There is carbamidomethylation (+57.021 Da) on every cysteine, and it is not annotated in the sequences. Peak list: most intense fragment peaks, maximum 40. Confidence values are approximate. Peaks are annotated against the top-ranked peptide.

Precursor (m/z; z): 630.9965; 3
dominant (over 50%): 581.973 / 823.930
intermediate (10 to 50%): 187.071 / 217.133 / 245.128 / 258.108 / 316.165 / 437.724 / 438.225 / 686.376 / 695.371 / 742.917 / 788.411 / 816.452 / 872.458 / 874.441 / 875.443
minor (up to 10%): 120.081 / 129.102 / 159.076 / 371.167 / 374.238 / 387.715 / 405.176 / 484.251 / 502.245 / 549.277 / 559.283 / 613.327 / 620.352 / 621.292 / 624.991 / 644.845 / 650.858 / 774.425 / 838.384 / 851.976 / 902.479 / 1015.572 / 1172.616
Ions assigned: y6 = 620.352; y8 = 774.425; y8++ = 387.715; y12++ = 644.845; y13++ = 695.371; y14++ = 788.411; y15++ = 823.930; y16++ = 872.458; y16+++ = 581.973; b2 = 245.128; b3 = 316.165; b4 = 502.245; b9++ = 559.283; a2 = 217.133; p-H2O+++ = 624.991; imm(F) = 120.081
Best candidate: FPAWTNRPFPGPPPGPR - very likely
PTMs: none | Chemical formula: C91H127N25O20 | Calculated monoisotopic mass: 1889.9689 Da | Mass error: -0.7 ppm | Share of listed intensity explained: 62% | Bonds covered: 7 of 16 | Precursor neutral mass: 1889.968 Da | Order not fixed by the main ion series: N6-F9, P10-G11, P12-R17

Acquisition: The sample: run type: standard. Fragmentation type: HCD. Material: synthetic peptides.